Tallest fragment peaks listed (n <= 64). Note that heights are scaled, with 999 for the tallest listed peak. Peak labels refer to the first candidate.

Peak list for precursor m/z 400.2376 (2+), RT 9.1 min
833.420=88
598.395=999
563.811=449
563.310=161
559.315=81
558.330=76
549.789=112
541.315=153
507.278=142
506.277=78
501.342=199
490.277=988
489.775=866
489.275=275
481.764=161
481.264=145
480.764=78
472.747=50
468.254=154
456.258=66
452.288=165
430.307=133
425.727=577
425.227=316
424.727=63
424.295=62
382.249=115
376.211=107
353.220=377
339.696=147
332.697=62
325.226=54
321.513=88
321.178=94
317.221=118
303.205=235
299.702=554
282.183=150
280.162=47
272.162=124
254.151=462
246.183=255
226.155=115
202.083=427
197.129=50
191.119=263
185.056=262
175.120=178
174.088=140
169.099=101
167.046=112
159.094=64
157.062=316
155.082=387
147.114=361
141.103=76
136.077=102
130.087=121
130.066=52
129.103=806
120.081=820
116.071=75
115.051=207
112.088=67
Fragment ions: 147.114 y(1), 246.183 y(2), 317.221 y(3), 430.307 y(4), 501.342 y(5), 598.395 y(6), 299.702 y(6)²⁺, 202.083 b(2), 129.103 y(1)-H2O, 130.087 y(1)-NH3, 185.056 b(2)-NH3, 174.088 a(2), 282.183 int. PAL, 353.220 int. PALA, 452.288 int. PALAV
Proposed sequence: SNPALAVK
Match confidence: 99%
Other contenders: nothing close
Chemical formula: C35H62N10O11 | Monoisotopic mass: 798.4600 Da | Mass error: +0.9 ppm | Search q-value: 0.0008 | Protein match: RmlC-like jelly roll fold (DEACI_1730, A0A8S0Y3Z5) | Protein positions: 118-125 | Species: Acididesulfobacillus acetoxydans

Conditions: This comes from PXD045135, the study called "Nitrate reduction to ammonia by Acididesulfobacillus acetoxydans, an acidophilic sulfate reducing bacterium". Sample origin: Acididesulfobacillus acetoxydans. Sample details: strain: DSM 29876; material: cells; medium: anoxic basal medium with glycerol and yeast extract; time: mid-exponential phase; treatment: nitrate as electron acceptor (20 mM nitrate). Digestion of the proteins employed trypsin. The fragmentation method was HCD, and the measurements were made on Orbitrap Exploris 480.